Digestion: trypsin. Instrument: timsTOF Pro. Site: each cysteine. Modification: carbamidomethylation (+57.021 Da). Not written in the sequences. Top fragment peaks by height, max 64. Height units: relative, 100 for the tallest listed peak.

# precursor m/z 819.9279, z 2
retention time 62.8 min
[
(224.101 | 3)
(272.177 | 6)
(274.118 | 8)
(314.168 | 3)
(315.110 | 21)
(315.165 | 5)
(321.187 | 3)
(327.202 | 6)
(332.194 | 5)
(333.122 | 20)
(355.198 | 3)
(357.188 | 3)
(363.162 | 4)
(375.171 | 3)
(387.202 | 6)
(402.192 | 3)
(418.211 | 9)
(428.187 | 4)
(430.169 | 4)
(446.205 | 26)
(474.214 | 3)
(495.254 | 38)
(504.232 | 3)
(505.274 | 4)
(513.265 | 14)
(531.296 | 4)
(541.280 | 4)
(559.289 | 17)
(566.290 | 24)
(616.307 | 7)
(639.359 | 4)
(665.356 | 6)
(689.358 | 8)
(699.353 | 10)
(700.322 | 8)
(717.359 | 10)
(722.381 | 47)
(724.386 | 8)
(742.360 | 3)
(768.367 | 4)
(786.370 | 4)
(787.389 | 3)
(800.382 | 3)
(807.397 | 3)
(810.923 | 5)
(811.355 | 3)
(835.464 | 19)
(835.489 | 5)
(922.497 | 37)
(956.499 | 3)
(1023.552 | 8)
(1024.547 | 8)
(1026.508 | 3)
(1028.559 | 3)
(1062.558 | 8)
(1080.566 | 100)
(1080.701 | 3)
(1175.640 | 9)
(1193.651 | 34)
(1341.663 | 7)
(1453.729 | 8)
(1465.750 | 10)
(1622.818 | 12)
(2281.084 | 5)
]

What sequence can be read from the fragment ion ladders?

The precursor has m/z 819.9279 and charge 2+, which gives a neutral mass of 1637.841 Da.

y series, C-terminal residue first, counted from water plus a proton (19.018):
y ion 332.194: +313.176 = a stretch that the mass alone does not identify
y ion 495.254: +163.060 = Y
y ion 566.290: +71.036 = A
y ion 665.356: +99.066 = V
y ion 722.381: +57.025 = G
y ion 835.464: +113.083 = L/I
y ion 922.497: +87.033 = S
y ion 1023.552: +101.055 = T
y ion 1080.566: +57.014 = G
y ion 1193.651: +113.085 = L/I
Last y ion to whole peptide (MH+): 445.20 = a stretch that the mass alone does not identify

Stepping through the b ions from the N-terminus, beginning from a proton (1.007):
b ion 333.122: +332.115 = a stretch that the mass alone does not identify
b ion 446.205: +113.083 = L/I
b ion 559.289: +113.084 = L/I
b ion 616.307: +57.018 = G
b ion 717.359: +101.052 = T

That gives {332.115}LLGTSLGVAY{313.176}; these steps do not settle the rest. Read L as L or I.

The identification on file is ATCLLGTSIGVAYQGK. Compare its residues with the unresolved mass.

332.115 Da is ATC(cam), whose residues add up to 332.115.
313.176 Da is QGK, whose residues add up to 313.175.
Total: 1637.845 Da calculated, 1637.841 Da from the precursor.

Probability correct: 0.99
Ions assigned: 332.194 = y3; 495.254 = y4; 566.290 = y5; 665.356 = y6; 722.381 = y7; 835.464 = y8; 922.497 = y9; 1023.552 = y10; 1080.566 = y11; 1193.651 = y12; 333.122 = b3; 446.205 = b4; 559.289 = b5; 616.307 = b6; 717.359 = b7; 315.165 = y3-NH3; 1062.558 = y11-H2O; 1175.640 = y12-H2O; 315.110 = b3-H2O; 541.280 = b5-H2O; 699.353 = b7-H2O; 418.211 = a4; 531.296 = a5; 810.923 = prec-H2O 2+; 375.171 = internal-TCL; 387.202 = internal-CLL; 1024.547 = y10 M+1